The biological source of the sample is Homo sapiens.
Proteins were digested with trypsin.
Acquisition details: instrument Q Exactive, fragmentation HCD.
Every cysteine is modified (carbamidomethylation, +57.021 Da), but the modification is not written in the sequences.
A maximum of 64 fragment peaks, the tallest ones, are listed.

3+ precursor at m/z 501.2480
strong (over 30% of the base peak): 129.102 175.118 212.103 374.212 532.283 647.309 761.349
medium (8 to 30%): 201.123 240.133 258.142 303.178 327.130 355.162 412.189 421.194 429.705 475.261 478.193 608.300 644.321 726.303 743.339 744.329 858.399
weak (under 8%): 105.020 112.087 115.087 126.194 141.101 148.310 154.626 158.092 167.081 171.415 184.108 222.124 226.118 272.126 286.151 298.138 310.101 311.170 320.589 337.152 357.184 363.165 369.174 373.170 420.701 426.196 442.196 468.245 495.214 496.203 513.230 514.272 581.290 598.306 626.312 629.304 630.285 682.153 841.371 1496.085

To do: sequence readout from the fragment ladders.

The precursor has m/z 501.2480 and charge 3+, which gives a neutral mass of 1500.722 Da.

We read the y series from the C-terminus, starting from water plus a proton (19.018):
y1 175.118: +156.100 = R
y2 303.178: +128.060 = Q
y3 374.212: +71.034 = A
y4 475.261: +101.049 = T
y5 532.283: +57.022 = G
y6 647.309: +115.026 = D
y7 761.349: +114.040 = N
y8 858.399: +97.050 = P
From the last y ion to the whole peptide (MH+): 643.33 = a gap, not read here

b ladder (N-terminus first), start = proton (1.007):
b2 258.142: +257.135 = a gap that could be A + W, or E + K, or R + T
b3 373.170: +115.028 = D
b 644.321: +271.151 = a gap, not read here

Putting the steps together: [257.135]D[271.151]PNDGTAQR. This is not a full sequence.

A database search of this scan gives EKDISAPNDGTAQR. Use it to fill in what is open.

EK accounts for the 257.135 gap (calc. 257.138).
ISA accounts for the 271.151 gap (calc. 271.153).
Its calculated mass is 1500.717 Da, and the precursor gives 1500.722.

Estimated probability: 99%
Peak identities: immonium R-NH3 at 112.09, y1-NH3+ at 158.09, y1+ at 175.12, int. PN-CO at 184.11, int. IS at 201.12, int. PN at 212.10, b2-H2O+ at 240.13, b2+ at 258.14, y2-NH3+ at 286.15, y2+ at 303.18, int. PND at 327.13, b3-H2O+ at 355.16, y3-NH3+ at 357.18, b3+ at 373.17, y3+ at 374.21, y8-H2O++ at 420.70, y8-NH3++ at 421.19, y8++ at 429.71, b4-H2O+ at 468.25, y4+ at 475.26, y5-H2O+ at 514.27, y5+ at 532.28, b6-H2O+ at 626.31, y6-H2O+ at 629.30, y6-NH3+ at 630.29, b6+ at 644.32, y6+ at 647.31, y7-H2O+ at 743.34, y7-NH3+ at 744.33, y7+ at 761.35, y8-NH3+ at 841.37, y8+ at 858.40